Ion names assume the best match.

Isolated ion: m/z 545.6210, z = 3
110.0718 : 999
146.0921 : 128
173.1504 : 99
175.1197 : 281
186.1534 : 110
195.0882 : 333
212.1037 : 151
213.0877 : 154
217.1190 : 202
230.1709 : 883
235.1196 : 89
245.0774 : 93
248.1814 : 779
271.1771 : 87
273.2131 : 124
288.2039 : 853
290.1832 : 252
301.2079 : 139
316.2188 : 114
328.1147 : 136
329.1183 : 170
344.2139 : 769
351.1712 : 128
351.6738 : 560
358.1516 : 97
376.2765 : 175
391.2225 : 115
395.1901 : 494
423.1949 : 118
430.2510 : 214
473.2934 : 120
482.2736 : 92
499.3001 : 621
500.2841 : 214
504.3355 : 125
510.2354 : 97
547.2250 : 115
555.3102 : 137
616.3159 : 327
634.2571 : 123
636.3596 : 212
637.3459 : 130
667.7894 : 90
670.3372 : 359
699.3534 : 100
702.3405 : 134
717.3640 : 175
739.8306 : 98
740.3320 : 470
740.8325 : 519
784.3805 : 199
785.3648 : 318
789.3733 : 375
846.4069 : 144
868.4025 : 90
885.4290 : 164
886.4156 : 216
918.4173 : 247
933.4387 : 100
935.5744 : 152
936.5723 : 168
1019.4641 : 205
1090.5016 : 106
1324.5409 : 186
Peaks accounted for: 175.1197 y1; 288.2039 y2; 499.3001 y4; 636.3596 y5; 344.2139 b1; 555.3102 b3; 670.3372 b4; 785.3648 b5; 886.4156 b6; 271.1771 y2-NH3; 482.2736 y4-NH3; 868.4025 b6-H2O; 316.2188 a1; 110.0718 Imm-H; 230.1709 whole tag
Putative IDs:
1. [+229.1629]-NPNN[+0.9840]N[+0.9840]TIHPNLR, probability 0.65
2. [+229.1629]-NPNN[+0.9840]NTIHPN[+0.9840]LR, probability 0.30
These differ only in where the modification sits.
Protein match: Aminopeptidase N (Anpep, P97449)
Location: 781-792

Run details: organism=Mus musculus. Sample details: strain: C57BL/6J; material: pancreatic islets.